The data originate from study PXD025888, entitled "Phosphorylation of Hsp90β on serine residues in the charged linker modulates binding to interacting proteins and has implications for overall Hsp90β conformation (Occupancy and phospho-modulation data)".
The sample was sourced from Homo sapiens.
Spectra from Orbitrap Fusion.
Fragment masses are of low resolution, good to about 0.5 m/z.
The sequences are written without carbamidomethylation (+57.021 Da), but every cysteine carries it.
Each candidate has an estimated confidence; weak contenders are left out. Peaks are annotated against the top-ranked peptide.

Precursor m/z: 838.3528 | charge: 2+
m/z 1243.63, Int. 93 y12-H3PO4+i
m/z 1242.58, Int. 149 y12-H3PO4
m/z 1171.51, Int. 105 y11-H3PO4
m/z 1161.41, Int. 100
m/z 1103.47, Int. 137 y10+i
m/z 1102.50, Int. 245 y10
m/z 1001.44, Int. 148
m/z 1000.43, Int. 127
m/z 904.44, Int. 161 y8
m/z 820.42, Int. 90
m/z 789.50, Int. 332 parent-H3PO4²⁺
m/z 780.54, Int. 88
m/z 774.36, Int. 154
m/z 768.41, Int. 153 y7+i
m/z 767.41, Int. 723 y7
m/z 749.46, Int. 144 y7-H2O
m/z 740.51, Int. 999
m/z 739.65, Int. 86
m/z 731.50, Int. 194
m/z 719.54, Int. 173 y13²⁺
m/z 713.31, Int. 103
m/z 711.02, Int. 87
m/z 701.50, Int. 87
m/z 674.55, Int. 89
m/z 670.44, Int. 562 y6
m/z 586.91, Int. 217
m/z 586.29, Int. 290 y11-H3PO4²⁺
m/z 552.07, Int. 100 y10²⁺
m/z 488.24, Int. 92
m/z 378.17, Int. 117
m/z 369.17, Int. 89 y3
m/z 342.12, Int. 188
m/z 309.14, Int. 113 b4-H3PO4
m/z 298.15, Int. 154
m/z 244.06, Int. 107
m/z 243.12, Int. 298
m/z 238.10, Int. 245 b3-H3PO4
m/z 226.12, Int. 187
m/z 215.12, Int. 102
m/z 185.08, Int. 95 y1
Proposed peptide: S[+79.9663]APAS[+79.9663]PTHPGLMSPR[+10.0083] (98%)
Chemical formula: C58[13C]6H106N16[15N]4O26P2S
Monoisotopic mass: 1674.6866 Da
Matched intensity: 51%
Protein: Forkhead box protein K1 (FOXK1, P85037)
Location: 416-430
Measured neutral mass: 1674.691 Da
Order not shown by the fragments: S1-A2, P3-S5, P6-T7, G10-M12, S13-P14